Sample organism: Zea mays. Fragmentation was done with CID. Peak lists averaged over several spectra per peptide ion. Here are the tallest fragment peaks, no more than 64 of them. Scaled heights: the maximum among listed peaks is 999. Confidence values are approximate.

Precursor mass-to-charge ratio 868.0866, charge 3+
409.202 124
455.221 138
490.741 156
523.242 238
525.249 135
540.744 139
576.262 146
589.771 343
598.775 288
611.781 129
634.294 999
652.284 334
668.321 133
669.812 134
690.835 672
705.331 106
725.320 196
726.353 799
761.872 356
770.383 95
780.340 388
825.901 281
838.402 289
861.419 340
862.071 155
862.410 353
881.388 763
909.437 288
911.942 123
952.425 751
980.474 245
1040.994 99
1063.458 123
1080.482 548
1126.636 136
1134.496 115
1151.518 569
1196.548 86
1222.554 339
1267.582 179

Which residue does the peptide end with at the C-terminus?
Lysine [K].

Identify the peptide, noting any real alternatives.
VHEDMLLAASEALAAQATQENFDK
Probability: 0.99
Alternatives: nothing close

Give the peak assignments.
b(12)^2	634.294
b(14)^2	726.353
y(7)	881.388
y(8)	952.425
b(13)^2	690.835
y(10)	1151.518
y(9)	1080.482
y(6)	780.340
b(15)^2	761.872
parent-18^3 iso1	862.410
b(11)-18^2	589.771
b(17)^2	861.419
y(11)	1222.554
y(5)	652.284
b(7)	838.402
b(8)	909.437
b(11)^2	598.775
b(16)^2	825.901
b(9)	980.474
y(4)	523.242
b(6)	725.320
b(12)	1267.582
b(9)^2	490.741
parent-18^3	862.071
y(10)^2	576.262
y(9)^2	540.744
b(8)^2	455.221
b(10)-18^2	525.249
y(12)^2	668.321
y(11)^2	611.781
y(3)	409.202
b(18)^2	911.942
y(9)-17	1063.458
y(10)-17	1134.496
b(11)	1196.548

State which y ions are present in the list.
y3, y4, y5, y6, y7, y8, y9, y10, y11 and y12.

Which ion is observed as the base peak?
The ion b(12)^2 gives the peak at m/z 634.294; it corresponds to the first 12 residues (VHEDMLLAASEA), charge 2+.